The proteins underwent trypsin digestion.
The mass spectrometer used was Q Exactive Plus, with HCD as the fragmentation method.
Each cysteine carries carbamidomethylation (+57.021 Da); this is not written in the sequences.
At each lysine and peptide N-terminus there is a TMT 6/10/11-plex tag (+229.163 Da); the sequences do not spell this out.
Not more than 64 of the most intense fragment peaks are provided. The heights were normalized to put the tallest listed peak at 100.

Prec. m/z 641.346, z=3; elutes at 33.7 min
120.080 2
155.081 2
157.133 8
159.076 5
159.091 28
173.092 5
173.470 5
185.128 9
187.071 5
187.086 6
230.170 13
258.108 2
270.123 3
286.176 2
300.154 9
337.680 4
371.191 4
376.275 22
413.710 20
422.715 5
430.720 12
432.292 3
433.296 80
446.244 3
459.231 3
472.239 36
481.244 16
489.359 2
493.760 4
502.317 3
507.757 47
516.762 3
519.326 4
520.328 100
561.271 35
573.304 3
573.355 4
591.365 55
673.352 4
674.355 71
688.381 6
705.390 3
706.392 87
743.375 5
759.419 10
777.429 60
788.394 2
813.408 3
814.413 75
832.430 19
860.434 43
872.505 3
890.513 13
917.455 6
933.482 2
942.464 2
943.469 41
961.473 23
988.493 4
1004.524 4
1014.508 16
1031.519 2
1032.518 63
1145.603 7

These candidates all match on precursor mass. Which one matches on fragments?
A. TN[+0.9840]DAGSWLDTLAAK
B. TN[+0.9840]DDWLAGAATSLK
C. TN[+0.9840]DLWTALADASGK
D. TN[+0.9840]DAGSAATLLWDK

C (TN[+0.9840]DLWTALADASGK). How many b and y ions does each candidate match? 3 for A, 4 for B, 14 for C and 3 for D.

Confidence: very strong, 98%
Marked peaks:
* 520.328 = y3
* 706.392 = y5
* 433.296 = y2
* 674.355 = b4
* 1032.518 = b7
* 777.429 = y6
* 591.365 = y4
* 860.434 = b5
* 943.469 = b6-H2O
* 561.271 = b3
* 159.091 = imm. W
* 961.473 = b6
* 376.275 = y1
* 1014.508 = b7-H2O
* 890.513 = y7
* 230.170 = cleaved tag
* 759.419 = y6-H2O
* 185.128 = internal AL
* 300.154 = internal LAD
* 157.133 = internal AL-CO
* 1145.603 = b8
* 688.381 = y5-H2O
* 173.092 = internal TA
* 187.071 = internal AD
* 159.076 = internal AS
* 573.355 = y4-H2O
* 371.191 = internal ALAD
* 1004.524 = a7
* 446.244 = b2
* 872.505 = y7-H2O
* 502.317 = y3-H2O
* 258.108 = internal ADA
* 286.176 = internal TAL
* 933.482 = a6
* 155.081 = internal TA-H2O